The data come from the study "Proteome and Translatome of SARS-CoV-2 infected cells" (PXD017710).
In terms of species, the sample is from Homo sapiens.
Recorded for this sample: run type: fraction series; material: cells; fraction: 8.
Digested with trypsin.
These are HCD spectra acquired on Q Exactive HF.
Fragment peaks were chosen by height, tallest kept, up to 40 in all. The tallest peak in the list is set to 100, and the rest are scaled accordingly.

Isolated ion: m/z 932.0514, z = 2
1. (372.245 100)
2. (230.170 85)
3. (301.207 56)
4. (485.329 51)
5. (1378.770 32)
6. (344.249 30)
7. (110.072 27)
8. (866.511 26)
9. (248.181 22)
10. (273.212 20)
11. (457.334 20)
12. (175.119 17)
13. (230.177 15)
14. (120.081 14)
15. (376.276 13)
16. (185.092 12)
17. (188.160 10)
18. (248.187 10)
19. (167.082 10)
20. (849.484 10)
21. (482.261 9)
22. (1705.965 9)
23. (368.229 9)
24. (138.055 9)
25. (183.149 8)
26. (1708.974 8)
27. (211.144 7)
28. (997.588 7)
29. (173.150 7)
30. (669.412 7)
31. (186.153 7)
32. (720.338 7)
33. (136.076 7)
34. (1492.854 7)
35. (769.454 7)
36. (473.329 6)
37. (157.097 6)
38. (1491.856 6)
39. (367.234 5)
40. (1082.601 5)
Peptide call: (+229.16)-AALPSLTNPPSLSPIR
P(correct): 0.90
Mods: a TMT 6/10/11-plex tag on the N-terminus | Monoisotopic mass: 1862.0828 Da | Precursor error: +2.9 ppm | Share of listed intensity explained: 75% | Bonds covered: 7 of 15 | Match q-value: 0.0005 | Protein match: Huntingtin (HTT, P42858) | Organism: Homo sapiens | Measured neutral mass: 1862.088 Da | Residues whose order the peaks leave open: P4-S5, L6-N8, P10-I15
Fragment annotation: 175.119 -> y1; 769.454 -> y7; 866.511 -> y8; 1378.770 -> y13; 1491.856 -> y14; 301.207 -> b1; 372.245 -> b2; 485.329 -> b3; 669.412 -> b5; 997.588 -> b8; 368.229 -> y3-NH3; 849.484 -> y8-NH3; 273.212 -> a1; 344.249 -> a2; 457.334 -> a3; 157.097 -> int(PS-CO); 167.082 -> int(PS-H2O); 183.149 -> int(LP-CO); 185.092 -> int(PS); 211.144 -> int(LP); 482.261 -> int(PPSLS); 230.170 -> cleaved tag; 1492.854 -> y14 isotope